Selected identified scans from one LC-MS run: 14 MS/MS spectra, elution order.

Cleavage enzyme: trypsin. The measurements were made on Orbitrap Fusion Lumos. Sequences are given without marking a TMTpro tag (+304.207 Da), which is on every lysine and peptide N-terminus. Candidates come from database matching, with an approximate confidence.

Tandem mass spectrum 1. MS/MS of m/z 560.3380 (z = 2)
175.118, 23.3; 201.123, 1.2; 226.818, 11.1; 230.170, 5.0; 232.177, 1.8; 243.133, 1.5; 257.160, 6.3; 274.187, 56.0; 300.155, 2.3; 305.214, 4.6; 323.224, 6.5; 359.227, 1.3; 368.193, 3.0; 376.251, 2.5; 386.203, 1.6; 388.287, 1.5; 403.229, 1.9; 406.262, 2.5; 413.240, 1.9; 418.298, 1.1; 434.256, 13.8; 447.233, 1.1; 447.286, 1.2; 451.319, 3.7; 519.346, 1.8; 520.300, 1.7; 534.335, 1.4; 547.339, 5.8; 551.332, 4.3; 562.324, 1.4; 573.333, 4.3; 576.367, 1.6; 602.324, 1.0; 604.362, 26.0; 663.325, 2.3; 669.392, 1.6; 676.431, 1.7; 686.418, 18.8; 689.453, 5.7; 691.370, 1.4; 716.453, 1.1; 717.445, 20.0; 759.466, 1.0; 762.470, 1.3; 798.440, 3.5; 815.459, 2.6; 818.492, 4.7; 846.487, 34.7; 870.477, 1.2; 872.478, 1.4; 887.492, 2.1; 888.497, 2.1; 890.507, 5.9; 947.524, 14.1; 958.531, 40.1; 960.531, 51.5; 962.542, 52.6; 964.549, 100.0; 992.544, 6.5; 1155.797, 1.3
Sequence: ELGIEVR (secure, 99%)
Calculated monoisotopic mass: 1118.6620 Da
Intensity explained: 42%
Neutral mass: 1118.661 Da
Ions assigned:
* 274.187 = y2
* 846.487 = b5
* 604.362 = b3
* 175.118 = y1
* 717.445 = b4
* 686.418 = y6
* 434.256 = b1
* 257.160 = y2-NH3
* 547.339 = b2
* 689.453 = a4
* 818.492 = a5
* 305.214 = intact tag
* 551.332 = prec-H2O 2+
* 573.333 = y5
* 406.262 = a1
* 300.155 = internal GIE
* 403.229 = y3
* 413.240 = internal LGIE
* 519.346 = a2
* 386.203 = y3-NH3
* 669.392 = y6-NH3
* 576.367 = a3

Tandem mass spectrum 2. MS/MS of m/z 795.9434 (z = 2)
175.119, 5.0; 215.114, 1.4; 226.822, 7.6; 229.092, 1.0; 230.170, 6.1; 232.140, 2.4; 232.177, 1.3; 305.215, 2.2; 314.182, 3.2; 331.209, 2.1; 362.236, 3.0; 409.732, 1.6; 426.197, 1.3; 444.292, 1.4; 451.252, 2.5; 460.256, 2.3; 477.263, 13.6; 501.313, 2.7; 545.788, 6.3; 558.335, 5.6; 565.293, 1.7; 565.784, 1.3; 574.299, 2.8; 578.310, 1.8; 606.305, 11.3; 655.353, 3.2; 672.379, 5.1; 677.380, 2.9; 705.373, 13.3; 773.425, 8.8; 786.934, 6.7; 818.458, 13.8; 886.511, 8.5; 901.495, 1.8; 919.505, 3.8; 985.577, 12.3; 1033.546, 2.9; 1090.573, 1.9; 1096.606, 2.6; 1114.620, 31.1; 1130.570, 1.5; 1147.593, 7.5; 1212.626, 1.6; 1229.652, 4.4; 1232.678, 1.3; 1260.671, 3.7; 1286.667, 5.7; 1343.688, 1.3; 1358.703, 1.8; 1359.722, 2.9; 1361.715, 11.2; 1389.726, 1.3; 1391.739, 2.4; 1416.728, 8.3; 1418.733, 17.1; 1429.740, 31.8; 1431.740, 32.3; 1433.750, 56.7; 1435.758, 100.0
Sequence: GDEVLTNGGLVGR (secure, 99%)
Calculated monoisotopic mass: 1589.8698 Da
Intensity explained: 39%
Neutral mass: 1589.872 Da
Ions assigned:
* 1114.620 = y11
* 818.458 = b5
* 477.263 = b2
* 705.373 = b4
* 985.577 = y10
* 606.305 = b3
* 773.425 = y8
* 886.511 = y9
* 1147.593 = b9
* 786.934 = prec-H2O 2+
* 558.335 = y6
* 672.379 = y7
* 175.119 = y1
* 1229.652 = y12
* 919.505 = b6
* 1260.671 = b10
* 655.353 = y7-NH3
* 314.182 = y3-NH3
* 362.236 = b1
* 1033.546 = b7
* 677.380 = a4
* 501.313 = y5
* 1096.606 = y11-H2O
* 232.140 = y2
* 305.215 = intact tag
* 331.209 = y3
* 1090.573 = b8
* 901.495 = b6-H2O
* 578.310 = a3
* 1212.626 = y12-NH3
* 1130.570 = b9-NH3
* 444.292 = y4
* 215.114 = y2-NH3
* 1232.678 = a10
* 229.092 = internal NGG

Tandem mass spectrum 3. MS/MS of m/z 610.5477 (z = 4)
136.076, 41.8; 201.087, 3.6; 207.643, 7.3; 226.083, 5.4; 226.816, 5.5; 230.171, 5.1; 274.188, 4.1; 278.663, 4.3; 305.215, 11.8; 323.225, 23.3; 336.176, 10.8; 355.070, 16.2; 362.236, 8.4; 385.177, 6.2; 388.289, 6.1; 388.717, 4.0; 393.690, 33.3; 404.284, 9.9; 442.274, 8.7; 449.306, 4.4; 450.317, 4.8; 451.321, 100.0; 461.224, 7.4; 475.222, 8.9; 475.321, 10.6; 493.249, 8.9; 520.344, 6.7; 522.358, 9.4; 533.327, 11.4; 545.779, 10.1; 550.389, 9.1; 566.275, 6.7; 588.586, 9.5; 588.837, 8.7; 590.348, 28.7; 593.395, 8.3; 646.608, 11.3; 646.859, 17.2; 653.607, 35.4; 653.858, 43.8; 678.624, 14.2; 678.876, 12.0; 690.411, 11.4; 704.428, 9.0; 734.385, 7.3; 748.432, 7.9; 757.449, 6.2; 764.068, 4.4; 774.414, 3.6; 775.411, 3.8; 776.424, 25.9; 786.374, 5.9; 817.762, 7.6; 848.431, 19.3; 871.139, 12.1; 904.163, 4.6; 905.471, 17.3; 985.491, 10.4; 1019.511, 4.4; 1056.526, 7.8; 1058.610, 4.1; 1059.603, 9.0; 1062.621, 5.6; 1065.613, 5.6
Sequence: HNDDYLSAYAHNDTMLVR (secure, 99%)
Calculated monoisotopic mass: 2438.1609 Da
Intensity explained: 25%
Neutral mass: 2438.162 Da
Ions assigned:
* 136.076 = imm(Y)
* 393.690 = b4 2+
* 848.431 = y7
* 305.215 = intact tag
* 336.176 = b3 2+
* 985.491 = y8
* 475.222 = b5 2+
* 493.249 = y8 2+
* 442.274 = b1
* 1056.526 = y9
* 734.385 = y6
* 566.275 = b7-H2O 2+
* 385.177 = b4-NH3 2+
* 786.374 = b4
* 278.663 = b2 2+
* 274.188 = y2

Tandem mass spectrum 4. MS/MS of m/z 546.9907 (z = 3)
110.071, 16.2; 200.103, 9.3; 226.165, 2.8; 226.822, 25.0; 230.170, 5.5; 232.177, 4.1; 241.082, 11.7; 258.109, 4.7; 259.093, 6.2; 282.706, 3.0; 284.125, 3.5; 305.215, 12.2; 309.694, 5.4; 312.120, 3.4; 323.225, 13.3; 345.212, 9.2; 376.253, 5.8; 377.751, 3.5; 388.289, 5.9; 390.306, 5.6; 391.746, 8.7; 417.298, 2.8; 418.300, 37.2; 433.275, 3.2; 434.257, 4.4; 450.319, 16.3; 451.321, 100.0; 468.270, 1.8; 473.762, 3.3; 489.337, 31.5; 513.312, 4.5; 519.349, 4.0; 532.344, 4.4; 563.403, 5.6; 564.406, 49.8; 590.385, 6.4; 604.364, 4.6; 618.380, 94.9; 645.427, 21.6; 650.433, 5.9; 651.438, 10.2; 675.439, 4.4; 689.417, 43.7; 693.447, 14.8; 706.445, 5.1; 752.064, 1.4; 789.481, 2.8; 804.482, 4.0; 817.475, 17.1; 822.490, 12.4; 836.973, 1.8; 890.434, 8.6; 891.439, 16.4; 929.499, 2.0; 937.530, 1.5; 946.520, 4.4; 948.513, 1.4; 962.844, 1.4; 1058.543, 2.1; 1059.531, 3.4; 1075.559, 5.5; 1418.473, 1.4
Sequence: LAEAQEELK (secure, 99%)
Calculated monoisotopic mass: 1637.9485 Da
Intensity explained: 67%
Neutral mass: 1637.950 Da
Ions assigned:
* 451.321 = y1
* 618.380 = b3
* 564.406 = y2
* 689.417 = b4
* 418.300 = b1
* 489.337 = b2
* 817.475 = b5
* 693.447 = y3
* 822.490 = y4
* 305.215 = intact tag
* 241.082 = internal EE-H2O
* 200.103 = internal AQ
* 590.385 = a3
* 259.093 = internal EE
* 390.306 = a1
* 1075.559 = b7
* 258.109 = internal QE
* 946.520 = b6
* 675.439 = y3-H2O
* 804.482 = y4-H2O
* 282.706 = y2 2+
* 789.481 = a5
* 226.165 = y1 2+
* 1058.543 = b7-NH3
* 929.499 = b6-NH3

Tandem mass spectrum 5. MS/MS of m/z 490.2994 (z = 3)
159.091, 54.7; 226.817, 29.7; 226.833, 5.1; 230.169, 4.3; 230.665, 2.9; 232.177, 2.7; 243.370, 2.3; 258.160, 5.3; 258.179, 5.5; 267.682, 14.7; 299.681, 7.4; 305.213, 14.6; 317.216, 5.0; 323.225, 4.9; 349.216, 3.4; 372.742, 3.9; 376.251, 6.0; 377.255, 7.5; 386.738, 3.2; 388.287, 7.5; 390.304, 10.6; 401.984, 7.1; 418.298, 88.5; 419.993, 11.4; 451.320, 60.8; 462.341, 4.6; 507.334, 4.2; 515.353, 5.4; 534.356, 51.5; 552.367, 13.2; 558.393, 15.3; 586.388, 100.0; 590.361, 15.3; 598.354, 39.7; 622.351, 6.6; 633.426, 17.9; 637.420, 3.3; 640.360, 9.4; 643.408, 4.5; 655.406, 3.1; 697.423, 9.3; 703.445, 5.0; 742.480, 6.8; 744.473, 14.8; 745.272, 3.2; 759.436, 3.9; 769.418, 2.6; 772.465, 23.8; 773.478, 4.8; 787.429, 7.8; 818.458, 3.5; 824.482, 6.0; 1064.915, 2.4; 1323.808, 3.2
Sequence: LPAWVM(ox)K (secure, 99%)
Calculated monoisotopic mass: 1467.8769 Da
Intensity explained: 71%
Neutral mass: 1467.876 Da
Ions assigned:
* 586.388 = b3
* 418.298 = b1
* 451.320 = y1
* 159.091 = imm(W)
* 534.356 = y2-CH4SO
* 598.354 = y2
* 772.465 = b4
* 633.426 = y3-CH4SO
* 558.393 = a3
* 744.473 = a4
* 267.682 = y2-CH4SO 2+
* 305.213 = intact tag
* 390.304 = a1
* 697.423 = y3
* 299.681 = y2 2+
* 515.353 = b2
* 317.216 = y3-CH4SO 2+
* 349.216 = y3 2+

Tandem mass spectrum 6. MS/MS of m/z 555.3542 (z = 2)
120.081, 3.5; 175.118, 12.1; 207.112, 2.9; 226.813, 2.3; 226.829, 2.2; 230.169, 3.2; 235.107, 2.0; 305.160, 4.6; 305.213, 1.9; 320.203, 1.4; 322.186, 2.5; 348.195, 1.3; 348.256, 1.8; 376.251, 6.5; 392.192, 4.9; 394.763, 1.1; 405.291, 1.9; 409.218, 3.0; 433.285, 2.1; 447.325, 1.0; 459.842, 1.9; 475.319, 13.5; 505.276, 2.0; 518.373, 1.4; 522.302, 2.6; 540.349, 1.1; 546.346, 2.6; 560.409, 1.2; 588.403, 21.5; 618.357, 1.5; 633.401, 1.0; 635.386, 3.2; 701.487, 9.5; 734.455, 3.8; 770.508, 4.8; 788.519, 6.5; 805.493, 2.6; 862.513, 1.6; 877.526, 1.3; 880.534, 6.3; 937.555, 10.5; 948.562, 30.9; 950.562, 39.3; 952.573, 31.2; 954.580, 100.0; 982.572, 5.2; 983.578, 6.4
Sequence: AVLLSFR (secure, 99%)
Calculated monoisotopic mass: 1108.6929 Da
Intensity explained: 31%
Neutral mass: 1108.694 Da
Ions assigned:
* 588.403 = b3
* 475.319 = b2
* 175.118 = y1
* 701.487 = b4
* 788.519 = b5
* 376.251 = b1
* 392.192 = y3-NH3
* 770.508 = b5-H2O
* 305.160 = y2-NH3
* 734.455 = y6
* 120.081 = imm(F)
* 635.386 = y5
* 409.218 = y3
* 522.302 = y4
* 546.346 = prec-H2O 2+
* 322.186 = y2
* 505.276 = y4-NH3
* 305.213 = intact tag
* 348.256 = a1
* 618.357 = y5-NH3
* 560.409 = a3
* 447.325 = a2

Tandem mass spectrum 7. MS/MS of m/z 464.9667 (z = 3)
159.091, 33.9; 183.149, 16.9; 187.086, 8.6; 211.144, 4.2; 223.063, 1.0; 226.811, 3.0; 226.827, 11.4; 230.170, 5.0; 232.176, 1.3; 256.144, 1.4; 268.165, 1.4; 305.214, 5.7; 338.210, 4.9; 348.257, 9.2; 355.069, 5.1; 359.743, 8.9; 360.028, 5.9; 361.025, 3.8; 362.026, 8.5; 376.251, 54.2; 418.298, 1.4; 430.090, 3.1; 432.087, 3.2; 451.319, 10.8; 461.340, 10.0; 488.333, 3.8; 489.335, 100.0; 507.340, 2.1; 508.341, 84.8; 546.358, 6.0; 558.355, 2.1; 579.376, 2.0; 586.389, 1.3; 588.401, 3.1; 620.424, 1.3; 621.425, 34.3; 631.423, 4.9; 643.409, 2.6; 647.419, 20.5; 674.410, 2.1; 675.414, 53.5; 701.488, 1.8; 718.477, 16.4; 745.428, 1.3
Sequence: ALWPLGK (secure, 98%)
Calculated monoisotopic mass: 1391.8786 Da
Intensity explained: 82%
Neutral mass: 1391.878 Da
Ions assigned:
* 489.335 = b2
* 508.341 = y2
* 376.251 = b1
* 675.414 = b3
* 621.425 = y3
* 159.091 = imm(W)
* 647.419 = a3
* 183.149 = internal PL-CO
* 718.477 = y4
* 451.319 = y1
* 461.340 = a2
* 348.257 = a1
* 359.743 = y4 2+
* 305.214 = intact tag
* 211.144 = internal PL
* 268.165 = internal PLG

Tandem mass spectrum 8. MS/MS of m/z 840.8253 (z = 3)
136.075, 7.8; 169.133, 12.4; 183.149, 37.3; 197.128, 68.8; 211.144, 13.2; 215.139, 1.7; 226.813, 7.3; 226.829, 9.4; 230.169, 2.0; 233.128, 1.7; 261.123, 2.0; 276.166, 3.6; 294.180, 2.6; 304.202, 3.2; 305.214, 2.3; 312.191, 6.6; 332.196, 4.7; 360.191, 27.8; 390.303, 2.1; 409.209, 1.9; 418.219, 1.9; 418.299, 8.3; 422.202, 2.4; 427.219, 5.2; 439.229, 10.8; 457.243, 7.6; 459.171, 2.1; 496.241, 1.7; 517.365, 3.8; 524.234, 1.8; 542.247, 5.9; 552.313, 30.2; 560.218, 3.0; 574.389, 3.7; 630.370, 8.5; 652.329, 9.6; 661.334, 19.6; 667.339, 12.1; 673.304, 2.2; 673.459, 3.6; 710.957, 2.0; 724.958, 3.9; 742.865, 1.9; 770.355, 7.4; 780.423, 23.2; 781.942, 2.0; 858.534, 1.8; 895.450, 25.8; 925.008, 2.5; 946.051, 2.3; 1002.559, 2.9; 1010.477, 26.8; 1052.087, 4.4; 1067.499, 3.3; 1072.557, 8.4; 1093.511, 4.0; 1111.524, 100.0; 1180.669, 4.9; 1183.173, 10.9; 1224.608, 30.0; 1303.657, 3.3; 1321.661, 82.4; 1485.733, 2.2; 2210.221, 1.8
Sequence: IVGVGQTGKPMVDVIGWR (probable, 90%)
Calculated monoisotopic mass: 2519.4543 Da
Intensity explained: 8%
Neutral mass: 2519.454 Da
Ions assigned:
* 630.370 = y5
* 1072.557 = y9
* 418.299 = b1
* 1052.087 = y17 2+
* 724.958 = b9 2+
* 517.365 = b2
* 574.389 = b3
* 673.459 = b4
* 1002.559 = y16 2+
* 946.051 = b13 2+
* 305.214 = intact tag
* 390.303 = a1
* 418.219 = y3
* 858.534 = b6

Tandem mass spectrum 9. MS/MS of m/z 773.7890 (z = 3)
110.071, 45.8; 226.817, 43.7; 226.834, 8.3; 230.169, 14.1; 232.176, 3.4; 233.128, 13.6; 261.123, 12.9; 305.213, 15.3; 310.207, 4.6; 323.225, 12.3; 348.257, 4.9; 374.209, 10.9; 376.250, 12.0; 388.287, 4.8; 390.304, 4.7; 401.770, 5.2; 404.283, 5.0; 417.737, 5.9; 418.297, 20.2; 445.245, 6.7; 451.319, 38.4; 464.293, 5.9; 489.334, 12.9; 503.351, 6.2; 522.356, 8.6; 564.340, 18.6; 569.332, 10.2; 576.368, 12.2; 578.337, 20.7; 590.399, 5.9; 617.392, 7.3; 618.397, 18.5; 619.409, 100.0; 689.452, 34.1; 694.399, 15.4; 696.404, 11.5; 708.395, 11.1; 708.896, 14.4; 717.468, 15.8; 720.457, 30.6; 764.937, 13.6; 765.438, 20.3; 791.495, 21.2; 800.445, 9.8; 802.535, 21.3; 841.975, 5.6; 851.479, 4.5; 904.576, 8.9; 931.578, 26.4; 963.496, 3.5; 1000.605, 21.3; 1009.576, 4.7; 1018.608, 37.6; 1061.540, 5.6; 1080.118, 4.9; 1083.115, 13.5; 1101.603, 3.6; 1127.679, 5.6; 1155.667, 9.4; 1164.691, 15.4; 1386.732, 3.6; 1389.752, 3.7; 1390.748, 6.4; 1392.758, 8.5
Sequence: LASLLESHPYLATPAK (secure, 99%)
Calculated monoisotopic mass: 2318.3495 Da
Intensity explained: 68%
Neutral mass: 2318.345 Da
Ions assigned:
* 619.409 = y3
* 110.071 = imm(H)
* 451.319 = y1
* 1018.608 = b7
* 689.452 = b4
* 720.457 = y4
* 931.578 = b6
* 1000.605 = b7-H2O
* 802.535 = b5
* 791.495 = y5
* 578.337 = b8 2+
* 765.438 = b11 2+ M+1
* 418.297 = b1
* 1164.691 = y8
* 305.213 = intact tag
* 708.896 = b10 2+ M+1
* 233.128 = internal PY-CO
* 764.937 = b11 2+
* 261.123 = internal PY
* 489.334 = b2
* 576.368 = b3
* 708.395 = b10 2+
* 374.209 = internal PYL
* 569.332 = b8-H2O 2+
* 1155.667 = b8
* 904.576 = y6
* 522.356 = y2
* 445.245 = internal PYLA
* 1127.679 = a8
* 841.975 = b13-H2O 2+
* 390.304 = a1
* 310.207 = y3 2+

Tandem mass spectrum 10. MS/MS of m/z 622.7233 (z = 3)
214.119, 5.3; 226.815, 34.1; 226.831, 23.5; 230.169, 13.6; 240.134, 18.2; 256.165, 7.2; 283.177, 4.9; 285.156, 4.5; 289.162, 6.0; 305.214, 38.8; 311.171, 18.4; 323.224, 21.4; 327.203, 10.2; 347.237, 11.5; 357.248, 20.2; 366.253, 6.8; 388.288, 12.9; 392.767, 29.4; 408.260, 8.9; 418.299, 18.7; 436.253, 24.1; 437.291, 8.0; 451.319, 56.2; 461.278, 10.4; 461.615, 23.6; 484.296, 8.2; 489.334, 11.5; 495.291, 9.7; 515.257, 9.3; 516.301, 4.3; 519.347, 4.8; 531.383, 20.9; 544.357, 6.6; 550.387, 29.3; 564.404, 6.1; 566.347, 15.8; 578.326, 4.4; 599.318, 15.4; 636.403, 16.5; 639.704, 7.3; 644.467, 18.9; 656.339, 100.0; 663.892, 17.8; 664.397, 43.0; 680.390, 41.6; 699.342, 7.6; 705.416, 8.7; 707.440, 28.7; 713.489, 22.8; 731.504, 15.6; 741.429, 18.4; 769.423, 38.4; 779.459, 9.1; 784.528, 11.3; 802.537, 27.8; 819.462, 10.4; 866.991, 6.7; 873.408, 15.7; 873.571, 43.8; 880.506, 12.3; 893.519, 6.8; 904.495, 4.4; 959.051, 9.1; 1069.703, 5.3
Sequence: ILLSAAITVNDK (secure, 99%)
Calculated monoisotopic mass: 1865.1483 Da
Intensity explained: 32%
Neutral mass: 1865.148 Da
Ions assigned:
* 451.319 = y1
* 873.571 = b6
* 680.390 = y3
* 305.214 = intact tag
* 802.537 = b5
* 713.489 = b4-H2O
* 531.383 = b2
* 644.467 = b3
* 418.299 = b1
* 566.347 = y2
* 731.504 = b4
* 880.506 = y5
* 784.528 = b5-H2O
* 779.459 = y4
* 256.165 = internal AAI
* 1069.703 = b8-H2O

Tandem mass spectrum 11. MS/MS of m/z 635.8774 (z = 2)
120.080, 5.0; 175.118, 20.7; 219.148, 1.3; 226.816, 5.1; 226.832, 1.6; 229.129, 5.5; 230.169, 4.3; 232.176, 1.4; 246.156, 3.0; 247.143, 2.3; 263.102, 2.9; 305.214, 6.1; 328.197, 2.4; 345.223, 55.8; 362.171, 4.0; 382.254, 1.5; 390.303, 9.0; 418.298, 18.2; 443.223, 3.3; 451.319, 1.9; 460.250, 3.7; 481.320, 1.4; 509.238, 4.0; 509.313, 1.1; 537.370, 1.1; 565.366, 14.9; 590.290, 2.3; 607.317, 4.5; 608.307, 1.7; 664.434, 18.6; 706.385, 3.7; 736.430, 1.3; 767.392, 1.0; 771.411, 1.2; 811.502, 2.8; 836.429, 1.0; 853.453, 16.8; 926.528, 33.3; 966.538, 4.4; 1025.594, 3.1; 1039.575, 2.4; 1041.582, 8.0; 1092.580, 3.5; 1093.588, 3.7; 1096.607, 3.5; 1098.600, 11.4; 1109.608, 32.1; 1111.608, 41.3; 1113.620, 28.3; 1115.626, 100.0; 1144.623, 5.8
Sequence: IFVFDVAR (secure, 99%)
Calculated monoisotopic mass: 1269.7406 Da
Intensity explained: 48%
Neutral mass: 1269.740 Da
Ions assigned:
* 345.223 = y3
* 926.528 = b5
* 175.118 = y1
* 664.434 = b3
* 418.298 = b1
* 853.453 = y7
* 565.366 = b2
* 390.303 = a1
* 305.214 = intact tag
* 229.129 = y2-NH3
* 120.080 = imm(F)
* 607.317 = y5
* 509.238 = internal FVFD
* 362.171 = internal VFD
* 460.250 = y4
* 706.385 = y6
* 443.223 = y4-NH3
* 1025.594 = b6
* 246.156 = y2
* 263.102 = internal FD
* 811.502 = b4
* 328.197 = y3-NH3
* 590.290 = y5-NH3
* 247.143 = internal FV
* 219.148 = internal FV-CO
* 537.370 = a2
* 836.429 = y7-NH3

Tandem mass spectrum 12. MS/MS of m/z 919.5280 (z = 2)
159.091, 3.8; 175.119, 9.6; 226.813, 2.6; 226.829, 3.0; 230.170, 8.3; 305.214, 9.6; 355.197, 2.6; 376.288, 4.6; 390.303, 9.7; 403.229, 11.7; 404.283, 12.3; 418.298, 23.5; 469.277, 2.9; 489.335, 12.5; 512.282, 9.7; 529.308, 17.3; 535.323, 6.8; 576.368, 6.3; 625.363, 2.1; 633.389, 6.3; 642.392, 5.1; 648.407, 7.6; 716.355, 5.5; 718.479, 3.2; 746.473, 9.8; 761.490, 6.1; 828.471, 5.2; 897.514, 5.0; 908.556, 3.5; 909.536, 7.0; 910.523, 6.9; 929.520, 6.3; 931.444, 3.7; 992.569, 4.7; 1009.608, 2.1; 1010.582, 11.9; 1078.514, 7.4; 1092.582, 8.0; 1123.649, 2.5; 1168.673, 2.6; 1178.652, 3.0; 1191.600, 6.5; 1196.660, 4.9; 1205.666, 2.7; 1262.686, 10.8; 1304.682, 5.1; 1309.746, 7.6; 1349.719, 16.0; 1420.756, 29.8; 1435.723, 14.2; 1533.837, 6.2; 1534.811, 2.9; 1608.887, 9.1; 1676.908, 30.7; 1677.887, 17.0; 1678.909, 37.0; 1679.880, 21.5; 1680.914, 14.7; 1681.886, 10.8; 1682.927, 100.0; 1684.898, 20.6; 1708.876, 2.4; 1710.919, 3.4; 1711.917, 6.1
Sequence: LASGLYTWLPTGVR (secure, 99%)
Calculated monoisotopic mass: 1837.0423 Da
Intensity explained: 39%
Neutral mass: 1837.041 Da
Ions assigned:
* 1420.756 = y13
* 418.298 = b1
* 529.308 = y5
* 1349.719 = y12
* 489.335 = b2
* 1010.582 = b7
* 1262.686 = y11
* 746.473 = b5
* 512.282 = y5-NH3
* 390.303 = a1
* 305.214 = intact tag
* 175.119 = y1
* 1092.582 = y9
* 1309.746 = b9
* 909.536 = b6
* 910.523 = prec-H2O 2+
* 576.368 = b3
* 633.389 = b4
* 929.520 = y8
* 828.471 = y7
* 642.392 = y6
* 1196.660 = b8
* 992.569 = b7-H2O
* 159.091 = imm(W)
* 718.479 = a5
* 1178.652 = b8-H2O
* 1205.666 = y10
* 1168.673 = a8
* 355.197 = internal PTGV
* 625.363 = y6-NH3
Further peaks fit a co-eluting peptide: VMLLFTNPTDVER/2 at m/z 920.00, with y3 403.229, b2 535.323, b3 648.407, y6 716.355, b4 761.490, b5 908.556, y8 931.444, b6 1009.608, y9 1078.514, b7 1123.649, y10 1191.600, y11 1304.682, y12 1435.723

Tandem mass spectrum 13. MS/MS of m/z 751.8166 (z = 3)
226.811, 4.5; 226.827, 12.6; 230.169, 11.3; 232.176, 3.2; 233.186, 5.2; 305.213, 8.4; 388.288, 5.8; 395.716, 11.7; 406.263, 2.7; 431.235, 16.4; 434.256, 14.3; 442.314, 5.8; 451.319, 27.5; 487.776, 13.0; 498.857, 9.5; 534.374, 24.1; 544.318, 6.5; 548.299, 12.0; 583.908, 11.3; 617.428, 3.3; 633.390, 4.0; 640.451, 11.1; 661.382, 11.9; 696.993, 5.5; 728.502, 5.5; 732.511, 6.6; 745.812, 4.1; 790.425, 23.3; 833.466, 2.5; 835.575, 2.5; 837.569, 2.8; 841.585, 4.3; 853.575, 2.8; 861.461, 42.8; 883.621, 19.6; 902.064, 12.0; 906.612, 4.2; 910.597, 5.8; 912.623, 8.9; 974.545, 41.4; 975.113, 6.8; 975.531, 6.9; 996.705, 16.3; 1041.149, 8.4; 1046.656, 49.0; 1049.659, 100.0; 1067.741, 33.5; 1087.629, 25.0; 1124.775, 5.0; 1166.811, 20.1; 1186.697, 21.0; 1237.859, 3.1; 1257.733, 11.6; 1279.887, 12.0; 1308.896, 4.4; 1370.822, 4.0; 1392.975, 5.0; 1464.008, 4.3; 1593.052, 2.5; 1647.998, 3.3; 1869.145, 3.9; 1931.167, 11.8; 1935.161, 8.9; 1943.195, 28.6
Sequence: ENLEALLVALKK (secure, 99%)
Calculated monoisotopic mass: 2252.4289 Da
Intensity explained: 57%
Neutral mass: 2252.428 Da
Ions assigned:
* 861.461 = b5
* 974.545 = b6
* 1067.741 = y4
* 451.319 = y1
* 1087.629 = b7
* 534.374 = y4 2+
* 790.425 = b4
* 1186.697 = b8
* 1166.811 = y5
* 883.621 = y2
* 996.705 = y3
* 434.256 = b1
* 548.299 = b2
* 902.064 = b11 2+
* 1279.887 = y6
* 661.382 = b3
* 1257.733 = b9
* 583.908 = y5 2+
* 640.451 = y6 2+
* 498.857 = y3 2+
* 305.213 = intact tag
* 732.511 = y8 2+
* 910.597 = y11 2+
* 442.314 = y2 2+
* 696.993 = y7 2+
* 1392.975 = y7
* 1464.008 = y8
* 745.812 = prec-H2O 3+
* 1370.822 = b10
* 633.390 = a3
* 617.428 = internal ALK
* 853.575 = y10 2+
* 406.263 = a1
* 833.466 = a5
* 1593.052 = y9

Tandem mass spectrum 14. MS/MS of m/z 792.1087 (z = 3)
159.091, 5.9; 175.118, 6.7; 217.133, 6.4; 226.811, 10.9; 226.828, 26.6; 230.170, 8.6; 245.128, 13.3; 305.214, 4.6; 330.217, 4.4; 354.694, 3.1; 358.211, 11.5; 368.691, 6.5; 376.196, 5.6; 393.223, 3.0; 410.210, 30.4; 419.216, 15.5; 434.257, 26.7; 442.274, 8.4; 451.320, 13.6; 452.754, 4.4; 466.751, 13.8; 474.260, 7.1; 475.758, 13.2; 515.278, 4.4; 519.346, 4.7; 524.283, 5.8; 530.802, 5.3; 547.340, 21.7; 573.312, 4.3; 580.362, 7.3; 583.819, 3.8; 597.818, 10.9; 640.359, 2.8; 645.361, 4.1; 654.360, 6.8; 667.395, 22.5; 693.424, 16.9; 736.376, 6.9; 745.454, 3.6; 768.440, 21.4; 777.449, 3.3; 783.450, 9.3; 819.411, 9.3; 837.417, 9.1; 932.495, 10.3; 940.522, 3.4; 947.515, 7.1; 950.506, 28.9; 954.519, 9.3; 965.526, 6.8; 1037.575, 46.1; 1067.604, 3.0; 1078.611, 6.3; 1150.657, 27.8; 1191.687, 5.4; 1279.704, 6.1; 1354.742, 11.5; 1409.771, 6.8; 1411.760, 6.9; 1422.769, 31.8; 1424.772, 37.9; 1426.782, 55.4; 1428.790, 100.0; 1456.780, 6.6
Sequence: HMYTIPFLLWTSEK (secure, 99%)
Calculated monoisotopic mass: 2373.3052 Da
Intensity explained: 34%
Neutral mass: 2373.304 Da
Ions assigned:
* 410.210 = b4-H2O 2+
* 950.506 = b5
* 667.395 = y3
* 768.440 = y4
* 419.216 = b4 2+
* 466.751 = b5-H2O 2+
* 451.320 = y1
* 475.758 = b5 2+
* 358.211 = internal IPF
* 597.818 = b7 2+
* 932.495 = b5-H2O
* 819.411 = b4-H2O
* 954.519 = y5
* 837.417 = b4
* 442.274 = b1
* 580.362 = y2
* 736.376 = b3
* 654.360 = b8 2+
* 368.691 = b3 2+
* 159.091 = imm(W)
* 524.283 = b6 2+
* 305.214 = intact tag
* 515.278 = b6-H2O 2+
* 573.312 = b2
* 645.361 = b8-H2O 2+
* 1067.604 = y6
Further peaks fit a co-eluting peptide: ELPFSSLIFAR/2 at m/z 792.46, with y1 175.118, y3 393.223, b2 547.340, y8 940.522, b6 965.526, y9 1037.575, b7 1078.611, y10 1150.657, b8 1191.687